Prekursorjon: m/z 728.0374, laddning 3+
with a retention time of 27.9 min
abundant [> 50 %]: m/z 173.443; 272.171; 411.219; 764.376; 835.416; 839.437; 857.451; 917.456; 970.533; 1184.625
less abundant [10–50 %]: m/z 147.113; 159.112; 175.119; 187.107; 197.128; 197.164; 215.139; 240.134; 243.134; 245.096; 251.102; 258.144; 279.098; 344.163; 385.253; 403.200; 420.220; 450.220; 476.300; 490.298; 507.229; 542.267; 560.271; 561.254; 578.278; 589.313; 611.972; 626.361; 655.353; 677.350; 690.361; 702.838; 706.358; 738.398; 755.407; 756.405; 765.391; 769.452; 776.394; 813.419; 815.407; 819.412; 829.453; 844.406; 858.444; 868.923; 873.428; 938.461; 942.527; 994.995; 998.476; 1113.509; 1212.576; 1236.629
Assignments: 857.451 -> b7, 764.376 -> y7, 839.437 -> b7-H2O, 835.416 -> y8, 970.533 -> b8, 1184.625 -> b10, 1113.509 -> y10, 215.139 -> LT internal, 450.220 -> y4, 420.220 -> b7-H2O++, 655.353 -> b5, 858.444 -> b15-NH3++, 542.267 -> b4, 998.476 -> y9, 578.278 -> y5, 756.405 -> b6, 1212.576 -> y11, 159.112 -> SV-CO internal, 677.350 -> y6, 147.113 -> y1, 561.254 -> y5-NH3, 258.144 -> y2-H2O, 197.128 -> LT-H2O internal, 829.453 -> a7, 251.102 -> DY-CO internal, 560.271 -> y5-H2O, 187.107 -> SV internal, 738.398 -> b6-H2O, 279.098 -> DY internal
Candidates, best first:
1. RQEQLTTIVDYASVQSSEK (99%)
Elemental formula: C92H152N26O35
Theoretical neutral mass: 2181.0913 Da
Precursor error: -0.4 ppm
Matched intensity: 53%
Backbone bonds with an ion: 13 of 18
Protein match: Ribonuclease R (rnr, Q185A2)
Location: 583-601

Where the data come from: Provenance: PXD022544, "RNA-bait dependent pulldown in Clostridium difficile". Sample organism: Clostridioides difficile 630. Sample details: strain: 630; material: cell lysate; extract: RNA-bait pull-down eluate (streptavidin beads). Protein digestion was performed with trypsin. MS/MS on Orbitrap Fusion, fragmentation by HCD.